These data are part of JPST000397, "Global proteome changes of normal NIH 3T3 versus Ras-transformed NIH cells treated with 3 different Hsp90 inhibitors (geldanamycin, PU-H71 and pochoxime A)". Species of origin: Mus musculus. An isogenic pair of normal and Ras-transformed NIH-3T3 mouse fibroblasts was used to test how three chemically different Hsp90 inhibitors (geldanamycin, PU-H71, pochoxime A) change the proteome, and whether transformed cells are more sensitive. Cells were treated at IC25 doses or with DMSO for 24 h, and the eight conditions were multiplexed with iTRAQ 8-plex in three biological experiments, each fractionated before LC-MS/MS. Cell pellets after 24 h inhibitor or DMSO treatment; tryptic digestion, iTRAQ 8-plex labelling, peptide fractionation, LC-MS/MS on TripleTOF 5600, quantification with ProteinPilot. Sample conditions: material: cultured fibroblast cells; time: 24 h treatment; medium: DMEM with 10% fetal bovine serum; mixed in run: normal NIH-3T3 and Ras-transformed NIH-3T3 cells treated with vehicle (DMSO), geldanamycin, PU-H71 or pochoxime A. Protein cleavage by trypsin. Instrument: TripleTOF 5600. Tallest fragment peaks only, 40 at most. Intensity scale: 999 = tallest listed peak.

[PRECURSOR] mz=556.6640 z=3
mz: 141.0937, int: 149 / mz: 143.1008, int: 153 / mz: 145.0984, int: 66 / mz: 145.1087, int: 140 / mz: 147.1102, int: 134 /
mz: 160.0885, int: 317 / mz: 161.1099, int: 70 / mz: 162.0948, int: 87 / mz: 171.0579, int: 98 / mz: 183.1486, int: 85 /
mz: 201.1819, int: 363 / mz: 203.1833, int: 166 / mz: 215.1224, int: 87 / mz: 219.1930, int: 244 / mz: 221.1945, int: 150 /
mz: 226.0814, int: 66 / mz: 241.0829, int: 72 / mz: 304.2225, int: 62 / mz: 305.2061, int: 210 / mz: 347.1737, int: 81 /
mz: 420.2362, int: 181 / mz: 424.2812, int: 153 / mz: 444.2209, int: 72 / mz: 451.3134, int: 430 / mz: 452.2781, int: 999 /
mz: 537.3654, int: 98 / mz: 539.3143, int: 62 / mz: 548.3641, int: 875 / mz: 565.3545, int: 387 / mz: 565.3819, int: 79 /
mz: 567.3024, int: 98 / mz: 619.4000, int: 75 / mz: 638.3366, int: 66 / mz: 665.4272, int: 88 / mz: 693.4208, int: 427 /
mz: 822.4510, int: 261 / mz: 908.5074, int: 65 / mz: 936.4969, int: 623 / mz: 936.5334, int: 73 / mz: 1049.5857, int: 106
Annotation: 451.31 -> y1; 548.36 -> y2; 619.40 -> y3; 452.28 -> b1; 565.35 -> b2; 693.42 -> b3; 822.45 -> b4; 936.50 -> b5; 1049.59 -> b6; 424.28 -> a1; 537.37 -> a2; 665.43 -> a3; 908.51 -> a5; 305.21 -> cleaved tag
Rank 1: [+304.2054]-FLQENLAPK[+304.2054] (confidence 99%)
Modifications: an iTRAQ 8-plex tag on the N-terminus and an iTRAQ 8-plex tag on K9; Elemental formula: C63[13C]14H126N18[15N]2O20; Error: -9.9 ppm; Explained intensity: 60%; Backbone bonds with an ion: 8 of 8; From protein: Isovaleryl-CoA dehydrogenase, mitochondrial (Ivd, Q9JHI5); Location: 57-65; Neutral mass: 1666.970 Da